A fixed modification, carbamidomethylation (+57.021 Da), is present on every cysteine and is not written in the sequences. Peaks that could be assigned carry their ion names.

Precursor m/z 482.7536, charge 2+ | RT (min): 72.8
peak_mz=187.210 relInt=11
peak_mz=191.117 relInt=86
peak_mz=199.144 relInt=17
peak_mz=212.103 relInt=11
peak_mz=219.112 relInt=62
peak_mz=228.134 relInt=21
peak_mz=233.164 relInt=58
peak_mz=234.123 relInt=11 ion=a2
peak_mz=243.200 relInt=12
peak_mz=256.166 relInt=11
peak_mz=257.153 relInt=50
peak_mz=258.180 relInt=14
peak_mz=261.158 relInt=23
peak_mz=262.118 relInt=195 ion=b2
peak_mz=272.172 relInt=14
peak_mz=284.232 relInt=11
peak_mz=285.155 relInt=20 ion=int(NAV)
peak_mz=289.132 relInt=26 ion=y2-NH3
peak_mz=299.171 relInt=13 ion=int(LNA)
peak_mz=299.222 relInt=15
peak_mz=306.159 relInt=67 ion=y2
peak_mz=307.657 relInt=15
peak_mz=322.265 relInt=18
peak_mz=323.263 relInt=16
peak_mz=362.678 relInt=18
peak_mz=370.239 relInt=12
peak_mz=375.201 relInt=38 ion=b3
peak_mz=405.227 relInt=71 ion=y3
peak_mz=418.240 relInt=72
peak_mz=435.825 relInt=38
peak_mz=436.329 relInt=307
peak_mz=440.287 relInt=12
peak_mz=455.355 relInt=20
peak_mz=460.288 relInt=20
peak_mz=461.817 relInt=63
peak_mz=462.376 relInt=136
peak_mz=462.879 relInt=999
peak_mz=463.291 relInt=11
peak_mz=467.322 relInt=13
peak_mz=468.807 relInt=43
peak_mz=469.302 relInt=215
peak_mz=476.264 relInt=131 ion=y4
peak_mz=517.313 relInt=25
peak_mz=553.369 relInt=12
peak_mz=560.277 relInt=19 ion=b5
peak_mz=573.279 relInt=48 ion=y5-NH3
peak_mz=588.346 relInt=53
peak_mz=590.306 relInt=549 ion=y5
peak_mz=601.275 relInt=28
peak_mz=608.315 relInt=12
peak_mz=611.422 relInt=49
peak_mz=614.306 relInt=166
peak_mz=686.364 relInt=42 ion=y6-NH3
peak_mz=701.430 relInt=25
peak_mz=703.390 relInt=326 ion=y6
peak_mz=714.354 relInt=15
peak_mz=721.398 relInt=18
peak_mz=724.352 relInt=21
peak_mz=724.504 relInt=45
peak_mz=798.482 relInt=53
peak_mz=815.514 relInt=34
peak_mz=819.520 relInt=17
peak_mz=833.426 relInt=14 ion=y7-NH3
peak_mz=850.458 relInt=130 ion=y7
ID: [Carbamyl]-AFLNAVMR
Conf.: almost certain, 99%
PTMs: carbamylation on the N-terminus; Calculated monoisotopic mass: 963.4960 Da; Precursor error: -3.5 ppm; Share of listed intensity explained: 36%; Backbone bonds with an ion: 6 of 7; Species: Homo sapiens; Observed mass: 963.493 Da; Order not shown by the fragments: M7-R8

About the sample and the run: The sample analysed here came from Homo sapiens. Recorded for this sample: strain: BT-474; material: cultured breast cancer cells; extract: full proteome, hydrophilic strong anion exchange fractionation; fraction: 1. Digestion: trypsin. Fragment ions were generated by HCD.